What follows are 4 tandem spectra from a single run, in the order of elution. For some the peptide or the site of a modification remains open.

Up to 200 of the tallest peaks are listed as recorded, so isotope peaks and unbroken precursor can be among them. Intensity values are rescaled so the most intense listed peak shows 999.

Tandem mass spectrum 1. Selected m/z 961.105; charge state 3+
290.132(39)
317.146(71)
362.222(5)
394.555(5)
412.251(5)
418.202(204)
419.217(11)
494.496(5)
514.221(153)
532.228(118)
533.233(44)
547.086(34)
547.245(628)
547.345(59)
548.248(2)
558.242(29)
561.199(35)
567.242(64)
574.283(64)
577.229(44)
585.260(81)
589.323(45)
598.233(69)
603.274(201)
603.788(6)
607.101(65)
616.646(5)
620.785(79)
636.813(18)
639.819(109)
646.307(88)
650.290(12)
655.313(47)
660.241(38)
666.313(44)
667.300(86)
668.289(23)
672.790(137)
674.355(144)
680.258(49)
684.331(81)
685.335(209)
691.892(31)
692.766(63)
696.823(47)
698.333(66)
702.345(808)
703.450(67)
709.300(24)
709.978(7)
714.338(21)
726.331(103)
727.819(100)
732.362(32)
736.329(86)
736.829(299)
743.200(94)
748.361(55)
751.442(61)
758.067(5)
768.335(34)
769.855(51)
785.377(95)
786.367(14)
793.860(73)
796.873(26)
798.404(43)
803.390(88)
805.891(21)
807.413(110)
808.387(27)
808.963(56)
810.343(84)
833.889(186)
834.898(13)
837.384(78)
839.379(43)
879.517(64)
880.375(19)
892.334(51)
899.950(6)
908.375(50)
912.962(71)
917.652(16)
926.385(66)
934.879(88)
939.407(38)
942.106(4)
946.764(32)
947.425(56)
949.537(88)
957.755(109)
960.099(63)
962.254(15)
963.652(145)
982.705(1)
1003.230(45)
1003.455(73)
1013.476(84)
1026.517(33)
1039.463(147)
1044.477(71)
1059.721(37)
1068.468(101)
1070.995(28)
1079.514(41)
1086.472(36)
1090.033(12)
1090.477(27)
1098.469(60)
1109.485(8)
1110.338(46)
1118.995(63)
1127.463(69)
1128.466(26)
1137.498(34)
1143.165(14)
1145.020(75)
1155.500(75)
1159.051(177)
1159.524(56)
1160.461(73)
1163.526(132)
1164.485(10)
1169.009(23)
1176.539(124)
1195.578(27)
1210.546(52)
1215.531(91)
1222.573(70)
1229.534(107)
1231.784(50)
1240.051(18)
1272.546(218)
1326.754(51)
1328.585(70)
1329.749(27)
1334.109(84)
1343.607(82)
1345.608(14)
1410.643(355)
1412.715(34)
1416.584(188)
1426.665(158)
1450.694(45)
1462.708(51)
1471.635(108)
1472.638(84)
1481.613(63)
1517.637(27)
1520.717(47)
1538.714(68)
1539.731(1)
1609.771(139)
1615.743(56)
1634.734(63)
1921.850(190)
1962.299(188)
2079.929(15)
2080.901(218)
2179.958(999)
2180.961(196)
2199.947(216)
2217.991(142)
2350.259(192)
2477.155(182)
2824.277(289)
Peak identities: 418.202 y3 +QDR, 547.245 y4 +E, 646.307 y5 +V, 1229.534 y10, 2179.958 y20, 1090.477 y20++, 317.146 b3 +SQT, 532.228 b5 +SQ, 603.274 b6 +A, 702.345 b7 +V, 803.390 b8 +T, 798.404 b16++, 1003.455 b20++, 514.221 b5-H2O, 585.260 b6-H2O, 684.331 b7-H2O, 785.377 b8-H2O, 786.367 b8-NH3, 2217.991 b22-H2O, 1109.485 b22-H2O++, 1159.051 b23-H2O++, 1159.524 b23-NH3++, 1345.608 b26-NH3++, 533.233 b5 M+1, 548.248 y4 M+1, 2180.961 y20 M+1
Peptide matches:
- SQTSQAVTGGHTQIQAGS[+27.9949]HTETVEQDR | 20%
- SQTSQAVTGGHTQIQAGSHT[+27.9949]ETVEQDR | 15%
- SQTSQAVTGGHTQIQAGSHTET[+27.9949]VEQDR | 5%
These differ only in where the modification sits.

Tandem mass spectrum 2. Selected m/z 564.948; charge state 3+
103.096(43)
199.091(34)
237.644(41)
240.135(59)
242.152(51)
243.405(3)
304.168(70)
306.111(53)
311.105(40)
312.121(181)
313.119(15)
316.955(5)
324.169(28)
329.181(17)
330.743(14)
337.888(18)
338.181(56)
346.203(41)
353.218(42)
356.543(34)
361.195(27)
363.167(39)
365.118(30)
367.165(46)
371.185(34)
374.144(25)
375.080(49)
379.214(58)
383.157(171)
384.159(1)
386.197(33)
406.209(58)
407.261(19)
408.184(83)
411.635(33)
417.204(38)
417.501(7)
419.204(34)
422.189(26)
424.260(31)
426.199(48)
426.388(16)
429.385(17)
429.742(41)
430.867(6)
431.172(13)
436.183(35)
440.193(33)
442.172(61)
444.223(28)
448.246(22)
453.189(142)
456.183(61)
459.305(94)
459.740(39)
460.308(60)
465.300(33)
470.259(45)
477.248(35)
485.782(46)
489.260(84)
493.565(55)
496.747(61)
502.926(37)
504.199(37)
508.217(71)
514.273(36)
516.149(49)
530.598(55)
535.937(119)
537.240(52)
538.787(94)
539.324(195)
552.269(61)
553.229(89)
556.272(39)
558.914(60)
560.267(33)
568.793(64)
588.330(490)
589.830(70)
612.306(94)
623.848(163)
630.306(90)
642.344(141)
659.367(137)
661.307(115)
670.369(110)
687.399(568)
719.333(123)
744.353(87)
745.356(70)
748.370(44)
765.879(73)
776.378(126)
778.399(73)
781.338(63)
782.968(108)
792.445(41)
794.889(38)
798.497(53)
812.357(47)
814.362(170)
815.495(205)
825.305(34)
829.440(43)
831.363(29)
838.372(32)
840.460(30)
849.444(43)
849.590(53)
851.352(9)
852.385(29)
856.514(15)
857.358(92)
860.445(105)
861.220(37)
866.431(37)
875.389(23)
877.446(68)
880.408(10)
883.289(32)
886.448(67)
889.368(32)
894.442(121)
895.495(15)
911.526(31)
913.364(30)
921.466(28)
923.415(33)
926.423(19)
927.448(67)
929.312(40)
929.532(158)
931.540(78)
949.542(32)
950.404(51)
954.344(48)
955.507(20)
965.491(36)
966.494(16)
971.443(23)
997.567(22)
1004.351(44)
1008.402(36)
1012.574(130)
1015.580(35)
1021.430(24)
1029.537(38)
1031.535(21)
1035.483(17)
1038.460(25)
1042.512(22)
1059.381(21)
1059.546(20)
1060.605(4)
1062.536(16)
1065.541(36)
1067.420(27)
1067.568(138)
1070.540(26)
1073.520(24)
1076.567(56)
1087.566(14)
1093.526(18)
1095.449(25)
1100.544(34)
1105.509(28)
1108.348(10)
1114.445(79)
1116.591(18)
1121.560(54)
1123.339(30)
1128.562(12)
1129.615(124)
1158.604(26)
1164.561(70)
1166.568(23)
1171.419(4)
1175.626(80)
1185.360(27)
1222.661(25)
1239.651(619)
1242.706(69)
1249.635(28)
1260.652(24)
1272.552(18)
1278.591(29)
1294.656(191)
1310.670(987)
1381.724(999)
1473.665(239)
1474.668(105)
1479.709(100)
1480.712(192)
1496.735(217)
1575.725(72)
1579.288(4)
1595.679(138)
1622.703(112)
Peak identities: 346.203 y3 +QAK, 588.330 y5 +EL, 687.399 y6 +V, 815.495 y7 +K, 929.532 y8 +N, 1076.567 y9 +M[+15.9949], 538.787 y9++, 1239.651 y10 +Y, 1310.670 y11 +A, 1381.724 y12 +A, 1496.735 y13 +D, 312.121 b3 +D[-18.0106]VD, 383.157 b4 +A, 1105.509 b10, 329.181 y3-NH3, 670.369 y6-NH3, 911.526 y8-H2O, 1012.574 y9-CH4SO, 1059.546 y9-NH3, 1479.709 y13-NH3, 436.183 b5-H2O, 311.105 internal-YM[+15.9949], 470.259 internal-VELQ, 384.159 b4 M+1
Peptide matches:
- D[-18.0106]VDAAYM[+15.9949]NKVELQAK | 50%
- DVD[-18.0106]AAYM[+15.9949]NKVELQAK | 35%
These differ only in where the modification sits.

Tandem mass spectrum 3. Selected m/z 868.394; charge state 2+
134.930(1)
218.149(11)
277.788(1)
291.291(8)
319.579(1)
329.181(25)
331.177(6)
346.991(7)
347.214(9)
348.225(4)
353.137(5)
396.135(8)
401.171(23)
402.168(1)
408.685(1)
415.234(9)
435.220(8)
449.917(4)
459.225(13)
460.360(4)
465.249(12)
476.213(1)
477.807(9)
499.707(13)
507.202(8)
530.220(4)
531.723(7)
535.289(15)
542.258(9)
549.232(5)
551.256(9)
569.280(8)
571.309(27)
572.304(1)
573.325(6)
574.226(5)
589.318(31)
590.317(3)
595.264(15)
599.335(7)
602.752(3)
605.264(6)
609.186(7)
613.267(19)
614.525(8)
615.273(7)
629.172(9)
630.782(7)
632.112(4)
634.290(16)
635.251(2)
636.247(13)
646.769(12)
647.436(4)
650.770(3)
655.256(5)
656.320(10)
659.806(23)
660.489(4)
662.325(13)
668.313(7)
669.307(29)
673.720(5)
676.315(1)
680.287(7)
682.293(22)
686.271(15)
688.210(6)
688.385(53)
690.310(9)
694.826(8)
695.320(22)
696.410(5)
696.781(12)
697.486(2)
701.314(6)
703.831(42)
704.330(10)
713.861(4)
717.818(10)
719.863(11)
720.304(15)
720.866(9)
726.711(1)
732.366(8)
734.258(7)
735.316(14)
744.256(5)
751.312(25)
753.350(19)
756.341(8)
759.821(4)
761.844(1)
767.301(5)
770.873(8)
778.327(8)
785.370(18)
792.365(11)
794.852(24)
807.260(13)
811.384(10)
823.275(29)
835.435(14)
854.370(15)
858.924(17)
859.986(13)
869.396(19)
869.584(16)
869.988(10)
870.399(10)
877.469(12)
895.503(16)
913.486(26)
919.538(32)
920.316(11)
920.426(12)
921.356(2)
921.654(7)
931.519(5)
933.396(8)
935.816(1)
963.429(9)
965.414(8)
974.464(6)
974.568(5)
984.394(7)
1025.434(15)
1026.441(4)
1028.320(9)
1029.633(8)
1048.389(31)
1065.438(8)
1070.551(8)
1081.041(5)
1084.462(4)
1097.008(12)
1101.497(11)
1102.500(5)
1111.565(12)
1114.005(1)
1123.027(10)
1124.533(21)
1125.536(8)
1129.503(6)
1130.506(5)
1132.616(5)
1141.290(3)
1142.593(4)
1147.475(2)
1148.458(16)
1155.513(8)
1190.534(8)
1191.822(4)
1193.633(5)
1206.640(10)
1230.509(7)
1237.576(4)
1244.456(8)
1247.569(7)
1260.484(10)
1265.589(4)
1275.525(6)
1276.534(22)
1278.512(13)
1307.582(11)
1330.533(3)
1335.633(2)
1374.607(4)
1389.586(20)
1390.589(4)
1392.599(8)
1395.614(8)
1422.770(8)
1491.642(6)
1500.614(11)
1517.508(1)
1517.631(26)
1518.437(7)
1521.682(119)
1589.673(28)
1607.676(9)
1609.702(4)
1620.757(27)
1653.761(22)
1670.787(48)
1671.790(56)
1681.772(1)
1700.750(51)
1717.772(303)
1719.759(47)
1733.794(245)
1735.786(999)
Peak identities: -
Peptide matches: none found

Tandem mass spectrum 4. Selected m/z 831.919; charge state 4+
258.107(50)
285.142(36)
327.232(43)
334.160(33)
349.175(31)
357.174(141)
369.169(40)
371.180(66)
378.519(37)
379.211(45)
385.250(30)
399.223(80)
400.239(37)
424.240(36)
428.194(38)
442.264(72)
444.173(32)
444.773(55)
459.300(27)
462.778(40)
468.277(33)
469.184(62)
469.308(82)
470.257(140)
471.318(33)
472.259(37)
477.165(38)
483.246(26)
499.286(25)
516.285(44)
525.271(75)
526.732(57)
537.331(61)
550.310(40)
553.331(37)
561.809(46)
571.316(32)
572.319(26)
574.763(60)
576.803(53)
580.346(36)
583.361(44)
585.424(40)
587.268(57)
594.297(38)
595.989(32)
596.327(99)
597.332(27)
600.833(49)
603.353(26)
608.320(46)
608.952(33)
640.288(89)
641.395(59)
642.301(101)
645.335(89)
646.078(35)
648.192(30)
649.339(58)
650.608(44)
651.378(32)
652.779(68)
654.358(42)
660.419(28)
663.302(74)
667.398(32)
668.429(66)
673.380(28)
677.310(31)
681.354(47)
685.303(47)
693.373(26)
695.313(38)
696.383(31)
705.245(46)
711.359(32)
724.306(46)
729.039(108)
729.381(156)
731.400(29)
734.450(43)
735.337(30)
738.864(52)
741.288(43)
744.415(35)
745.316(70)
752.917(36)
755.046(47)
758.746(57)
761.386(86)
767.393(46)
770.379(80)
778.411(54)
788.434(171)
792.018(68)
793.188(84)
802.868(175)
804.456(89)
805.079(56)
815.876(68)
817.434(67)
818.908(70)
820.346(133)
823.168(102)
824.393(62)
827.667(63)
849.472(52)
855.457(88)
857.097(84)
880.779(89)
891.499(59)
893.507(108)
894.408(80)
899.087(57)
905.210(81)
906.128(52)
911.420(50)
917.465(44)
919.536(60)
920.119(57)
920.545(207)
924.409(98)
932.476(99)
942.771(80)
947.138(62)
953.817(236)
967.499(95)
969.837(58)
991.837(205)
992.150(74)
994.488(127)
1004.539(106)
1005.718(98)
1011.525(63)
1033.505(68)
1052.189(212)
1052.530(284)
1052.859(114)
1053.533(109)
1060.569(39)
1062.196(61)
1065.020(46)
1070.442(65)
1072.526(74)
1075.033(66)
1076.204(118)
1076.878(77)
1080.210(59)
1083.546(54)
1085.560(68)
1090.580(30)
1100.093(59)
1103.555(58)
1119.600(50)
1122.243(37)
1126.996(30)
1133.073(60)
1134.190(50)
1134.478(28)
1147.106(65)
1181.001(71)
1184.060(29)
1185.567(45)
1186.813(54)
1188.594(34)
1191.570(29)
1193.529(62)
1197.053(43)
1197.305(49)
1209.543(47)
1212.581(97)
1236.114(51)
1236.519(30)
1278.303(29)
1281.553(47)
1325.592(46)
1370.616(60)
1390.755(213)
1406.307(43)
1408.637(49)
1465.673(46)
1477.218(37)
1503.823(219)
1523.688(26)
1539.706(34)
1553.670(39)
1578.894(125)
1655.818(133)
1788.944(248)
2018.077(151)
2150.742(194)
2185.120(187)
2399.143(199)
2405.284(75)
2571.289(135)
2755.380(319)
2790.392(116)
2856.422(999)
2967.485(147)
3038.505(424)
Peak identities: 459.300 y3 +K[+43.0058]LR, 667.398 y5 +AH, 804.456 y6 +H, 1119.600 y9 +SDL, 1390.755 y12 +SAL, 1503.823 y13 +L, 893.507 y16++ +PNA, 595.989 y16+++, 2399.143 y21, 857.097 y23+++ +VA, 880.779 y24+++ +A, 1052.189 y29+++, 357.174 b4, 470.257 b5 +L, 571.316 b6 +T, 855.457 b9 +NAV, 1539.706 b15, 911.420 b18++ +PNA, 1103.555 b22++, 608.320 y10-NH3++, 1191.570 y21-NH3++, 442.264 a5, 827.667 precursor-NH3++++, 1052.530 y29+++ M+1, 1052.859 y29+++ M+2
Peptide matches:
- VADALTNAVAHVDDM[+15.9949]PNALSALSDLHAHK[+43.0058]LR | 35%

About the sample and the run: Sample organism: Homo sapiens. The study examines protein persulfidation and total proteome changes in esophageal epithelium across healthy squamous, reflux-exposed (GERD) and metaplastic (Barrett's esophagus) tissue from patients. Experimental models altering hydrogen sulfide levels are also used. Conditions of this sample: material: esophageal biopsy. Enzyme used for proteolysis: trypsin. The data come from timsTOF Pro 2.